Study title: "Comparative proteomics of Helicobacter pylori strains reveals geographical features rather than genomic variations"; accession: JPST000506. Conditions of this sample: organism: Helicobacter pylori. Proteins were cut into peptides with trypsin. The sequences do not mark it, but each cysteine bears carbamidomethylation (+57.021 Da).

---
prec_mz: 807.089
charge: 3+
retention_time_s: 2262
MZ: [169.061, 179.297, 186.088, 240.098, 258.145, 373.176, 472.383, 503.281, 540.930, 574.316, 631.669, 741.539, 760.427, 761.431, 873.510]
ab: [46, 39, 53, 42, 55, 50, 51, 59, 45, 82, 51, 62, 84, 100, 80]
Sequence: NAASLSADGALNLYNALSVALNEK
Probability correct: 0.60
Labelled peaks:
503.281  y4
574.316  y5
760.427  y7
873.510  y8
186.088  b2
258.145  y2-H2O
373.176  y3-NH3
169.061  b2-NH3
240.098  b3-NH3